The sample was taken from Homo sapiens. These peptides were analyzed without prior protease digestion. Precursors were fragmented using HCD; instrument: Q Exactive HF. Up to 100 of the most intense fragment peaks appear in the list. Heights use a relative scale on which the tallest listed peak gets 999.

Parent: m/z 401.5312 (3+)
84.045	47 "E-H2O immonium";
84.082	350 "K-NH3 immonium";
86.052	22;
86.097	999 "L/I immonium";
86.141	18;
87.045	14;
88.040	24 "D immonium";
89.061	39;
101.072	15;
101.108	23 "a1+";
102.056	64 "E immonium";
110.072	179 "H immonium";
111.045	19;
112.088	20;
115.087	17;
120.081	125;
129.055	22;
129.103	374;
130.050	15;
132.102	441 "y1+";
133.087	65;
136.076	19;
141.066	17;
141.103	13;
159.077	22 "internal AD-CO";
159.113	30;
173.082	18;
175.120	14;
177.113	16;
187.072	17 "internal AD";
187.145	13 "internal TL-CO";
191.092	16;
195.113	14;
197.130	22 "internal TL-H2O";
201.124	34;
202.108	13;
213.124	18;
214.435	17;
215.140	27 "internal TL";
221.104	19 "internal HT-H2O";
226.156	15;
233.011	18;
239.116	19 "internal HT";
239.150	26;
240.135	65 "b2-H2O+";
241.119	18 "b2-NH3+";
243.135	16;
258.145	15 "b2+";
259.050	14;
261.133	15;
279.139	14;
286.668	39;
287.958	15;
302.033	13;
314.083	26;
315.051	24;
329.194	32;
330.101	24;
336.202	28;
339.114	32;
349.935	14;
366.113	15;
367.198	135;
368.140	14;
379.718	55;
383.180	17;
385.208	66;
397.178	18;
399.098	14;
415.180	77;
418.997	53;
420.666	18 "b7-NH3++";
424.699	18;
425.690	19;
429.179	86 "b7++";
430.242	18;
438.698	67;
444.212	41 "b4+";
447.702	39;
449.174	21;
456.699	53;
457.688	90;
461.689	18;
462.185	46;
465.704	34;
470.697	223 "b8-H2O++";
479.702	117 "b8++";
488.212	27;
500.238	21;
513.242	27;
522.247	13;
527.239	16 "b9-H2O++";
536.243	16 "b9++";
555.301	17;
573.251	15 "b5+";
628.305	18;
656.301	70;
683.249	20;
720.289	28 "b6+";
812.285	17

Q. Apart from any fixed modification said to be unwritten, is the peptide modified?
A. Yes, list oxidation on M6.

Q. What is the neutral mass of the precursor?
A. 1201.572 Da, which is the difference m/z − 1.00728 multiplied by 3.

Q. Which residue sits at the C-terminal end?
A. Leucine or isoleucine, symbol L/I.

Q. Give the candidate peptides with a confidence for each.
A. KEADEM(+15.99)HTLL - almost certain

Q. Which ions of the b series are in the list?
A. b2, b4, b5, b6, b7, b8 and b9.

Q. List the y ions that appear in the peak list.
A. y1.